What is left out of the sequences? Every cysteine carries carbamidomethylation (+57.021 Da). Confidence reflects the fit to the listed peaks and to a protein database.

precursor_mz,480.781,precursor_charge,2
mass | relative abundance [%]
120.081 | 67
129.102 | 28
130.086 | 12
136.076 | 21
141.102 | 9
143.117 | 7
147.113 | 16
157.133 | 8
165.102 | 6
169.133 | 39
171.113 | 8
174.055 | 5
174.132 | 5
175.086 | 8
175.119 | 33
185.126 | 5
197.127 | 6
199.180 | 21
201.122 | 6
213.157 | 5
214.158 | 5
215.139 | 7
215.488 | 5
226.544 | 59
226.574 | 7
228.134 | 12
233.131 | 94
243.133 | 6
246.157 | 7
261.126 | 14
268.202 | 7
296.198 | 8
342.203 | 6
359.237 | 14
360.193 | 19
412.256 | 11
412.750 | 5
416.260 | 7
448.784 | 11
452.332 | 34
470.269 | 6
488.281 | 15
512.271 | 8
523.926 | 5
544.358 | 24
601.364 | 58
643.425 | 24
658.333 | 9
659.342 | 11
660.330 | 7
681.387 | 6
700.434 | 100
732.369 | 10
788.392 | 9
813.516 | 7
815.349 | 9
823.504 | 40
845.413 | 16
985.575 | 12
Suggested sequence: M(ox)IVLELAR
Assignment confidence: 50%
Not ruled out: M(ox)LVLELAR - 50%
The I/L forms fit the peaks equally well.
Measured neutral mass: 959.547 Da
Ions assigned, taking the likeliest candidate: 700.434: y6, 233.131: a2, 601.364: y5, 175.119: y1, 360.193: b3, 488.281: y4, 261.126: b2, 359.237: y3, 448.784: parent-CH4SO++, 296.198: b3-CH4SO, 813.516: y7, 246.157: y2, 342.203: y6-NH3++, 197.127: b2-CH4SO, 470.269: y4-H2O

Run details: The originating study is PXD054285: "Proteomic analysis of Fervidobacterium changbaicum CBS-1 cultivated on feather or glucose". Sample origin: Fervidobacterium changbaicum. Recorded for this sample: strain: CBS-1; genome: CP026721. Proteins were cut into peptides with trypsin. The instrument was Orbitrap Exploris 480.